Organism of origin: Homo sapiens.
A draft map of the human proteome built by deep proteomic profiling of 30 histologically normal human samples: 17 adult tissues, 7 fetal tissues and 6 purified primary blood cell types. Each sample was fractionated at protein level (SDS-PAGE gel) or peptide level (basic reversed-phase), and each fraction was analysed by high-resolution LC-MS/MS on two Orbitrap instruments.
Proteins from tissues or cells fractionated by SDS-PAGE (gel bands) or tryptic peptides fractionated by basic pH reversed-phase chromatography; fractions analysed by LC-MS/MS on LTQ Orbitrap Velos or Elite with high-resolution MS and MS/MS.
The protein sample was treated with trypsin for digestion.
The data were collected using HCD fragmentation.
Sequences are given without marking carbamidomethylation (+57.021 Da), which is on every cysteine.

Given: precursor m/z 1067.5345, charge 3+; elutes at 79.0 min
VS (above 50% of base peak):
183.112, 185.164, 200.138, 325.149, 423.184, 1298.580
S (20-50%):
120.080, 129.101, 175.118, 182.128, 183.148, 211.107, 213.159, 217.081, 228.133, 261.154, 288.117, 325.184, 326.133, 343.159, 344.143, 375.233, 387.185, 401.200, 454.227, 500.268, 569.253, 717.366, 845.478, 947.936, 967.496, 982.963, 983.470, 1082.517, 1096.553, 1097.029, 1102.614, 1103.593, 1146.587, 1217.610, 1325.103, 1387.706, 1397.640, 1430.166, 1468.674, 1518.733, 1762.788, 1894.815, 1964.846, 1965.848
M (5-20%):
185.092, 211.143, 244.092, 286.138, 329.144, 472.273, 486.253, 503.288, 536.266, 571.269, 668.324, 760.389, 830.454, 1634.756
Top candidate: QVDPLNEDVLLAMEDMGLDKEQTLQSLR
Conf.: fairly confident, 90%
Modified residues: none
Precursor error: +2.4 ppm
Cleavages seen: 8 of 27
Protein match: Serine/threonine-protein kinase SIK3 (SIK3, Q9Y2K2)
Protein positions: 341-368
Protein's organism: Homo sapiens
Fragment matches: 175.118 y1, 200.138 a2, 211.107 b2-NH3, 228.133 b2, 286.138 int. GLD, 325.149 b3-H2O, 325.184 int. PLN, 326.133 b3-NH3, 343.159 b3, 344.143 int. EDV, 375.233 y3, 423.184 b4-NH3, 454.227 int. PLNE, 486.253 int. LDKE, 503.288 y4, 536.266 b5-NH3, 569.253 int. PLNED, 668.324 int. PLNEDV, 845.478 y7, 982.963 y17²⁺, 983.470 y17²⁺ M+1, 1102.614 y9